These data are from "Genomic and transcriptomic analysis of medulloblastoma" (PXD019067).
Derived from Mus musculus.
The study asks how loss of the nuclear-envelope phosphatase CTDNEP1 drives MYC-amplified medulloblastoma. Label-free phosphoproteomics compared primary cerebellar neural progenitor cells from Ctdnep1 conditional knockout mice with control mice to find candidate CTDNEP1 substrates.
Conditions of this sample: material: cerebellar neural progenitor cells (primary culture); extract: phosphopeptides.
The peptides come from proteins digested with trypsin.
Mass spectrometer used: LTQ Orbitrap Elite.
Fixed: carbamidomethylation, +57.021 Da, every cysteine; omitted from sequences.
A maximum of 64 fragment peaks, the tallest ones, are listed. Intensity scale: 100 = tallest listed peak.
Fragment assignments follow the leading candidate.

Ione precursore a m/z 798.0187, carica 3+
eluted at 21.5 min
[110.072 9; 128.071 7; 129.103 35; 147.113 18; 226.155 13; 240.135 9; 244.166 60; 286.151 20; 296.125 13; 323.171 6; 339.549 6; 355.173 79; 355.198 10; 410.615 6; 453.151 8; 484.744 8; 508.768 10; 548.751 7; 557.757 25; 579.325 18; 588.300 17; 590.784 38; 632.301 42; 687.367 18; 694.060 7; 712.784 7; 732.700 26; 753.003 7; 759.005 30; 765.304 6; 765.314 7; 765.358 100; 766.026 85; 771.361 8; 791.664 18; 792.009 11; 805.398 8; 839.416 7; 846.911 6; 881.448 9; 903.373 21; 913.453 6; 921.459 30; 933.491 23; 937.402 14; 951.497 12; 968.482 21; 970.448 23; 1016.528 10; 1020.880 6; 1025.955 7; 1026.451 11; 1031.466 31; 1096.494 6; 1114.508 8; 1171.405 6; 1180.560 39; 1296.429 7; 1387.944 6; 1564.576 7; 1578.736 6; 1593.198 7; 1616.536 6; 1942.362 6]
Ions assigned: y1+ +K 147.113, y2+ +P 244.166, y5+ +SQE 588.300, y6+ +V 687.367, y8+ +GH 881.448, y9+ +S 968.482, y9++ 484.744, y11+ +PD 1180.560, y11++ 590.784, y18++ 970.448, b2+ +RE 286.151, b3+ +S(ph) 453.151, b8+ 903.373, b9+ +K 1031.466, b12++ +T(ph)PD 712.784, y1-H2O+ 129.103, y2-H2O+ 226.155, y3-H2O+ 355.198, y12-H3PO4++ 632.301, y18-H3PO4++ 921.459, b3-H3PO4+ 355.173, b8-H3PO4+ 805.398, b9-H3PO4+ 933.491, b10-H3PO4+ 1114.508, b10-H3PO4++ 557.757, b19-H3PO4++ 1025.955, precursor-H3PO4+++ 765.358, precursor-H2O+++ 792.009, int. PPAG 323.171, int. PPAGQK 579.325, immonium H 110.072, b19-H3PO4++ M+1 1026.451
Best match: RES(ph)PPAGQKT(ph)PDSGHVSQEPK
Estimated confidence: 99%
Modified residues: phosphorylation on S3 and phosphorylation on T10
Molecular formula: C93H152N30O40P2
Theoretical neutral mass: 2391.0257 Da
Mass error: +3.6 ppm
Source protein: Rap1 GTPase-activating protein 1 (Rap1gap, A2ALS5)
Location: 513-533
Measured neutral mass: 2391.034 Da
Residues the ladder does not order: R1-E2, P4-Q8, P11-D12, G14-H15, S17-E19